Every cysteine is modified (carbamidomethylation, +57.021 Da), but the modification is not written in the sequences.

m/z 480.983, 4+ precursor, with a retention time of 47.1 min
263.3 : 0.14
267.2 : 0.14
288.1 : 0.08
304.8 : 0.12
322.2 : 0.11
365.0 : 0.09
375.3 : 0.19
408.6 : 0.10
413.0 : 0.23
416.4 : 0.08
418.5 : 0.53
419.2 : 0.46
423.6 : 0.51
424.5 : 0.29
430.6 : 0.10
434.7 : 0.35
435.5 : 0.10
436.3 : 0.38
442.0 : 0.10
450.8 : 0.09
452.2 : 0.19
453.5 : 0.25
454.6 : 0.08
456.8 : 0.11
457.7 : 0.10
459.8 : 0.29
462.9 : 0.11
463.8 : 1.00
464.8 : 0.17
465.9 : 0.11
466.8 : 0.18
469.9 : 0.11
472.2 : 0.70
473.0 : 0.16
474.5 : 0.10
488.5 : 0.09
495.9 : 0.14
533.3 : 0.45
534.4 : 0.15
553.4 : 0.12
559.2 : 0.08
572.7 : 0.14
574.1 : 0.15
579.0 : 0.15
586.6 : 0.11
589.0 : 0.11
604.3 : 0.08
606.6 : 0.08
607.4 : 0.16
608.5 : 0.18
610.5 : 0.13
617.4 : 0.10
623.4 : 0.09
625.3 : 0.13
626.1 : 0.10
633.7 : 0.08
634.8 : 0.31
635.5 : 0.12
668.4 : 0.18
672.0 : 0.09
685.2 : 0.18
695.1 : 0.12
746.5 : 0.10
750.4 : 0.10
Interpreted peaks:
y2 +FR: 322.2
y3 +N: 436.3
y4 +P: 533.3
y7²⁺ +KPF: 453.5
y9²⁺ +YF: 608.5
b5: 553.4
b11³⁺: 463.8
y4 iso1: 534.4
Suggested sequence: GERPLDYFKPFPNFR and a calcium ion in place of two protons (+37.947 Da), position not fixed by the fragments
Chance of being right: 90%
Protein: Uncharacterized protein (30M24.380, Q586P5); Location: 491-505; Taxon: Trypanosoma brucei

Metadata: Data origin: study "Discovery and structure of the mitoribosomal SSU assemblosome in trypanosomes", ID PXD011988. Species of origin: Trypanosoma brucei brucei TREU927. The sample: strain: TREU927; material: affinity-purified mitoribosomal small subunit assembly intermediate. Protease: trypsin. Instrument used: LTQ Orbitrap Elite. Fragment masses are of low resolution, good to about 0.5 m/z.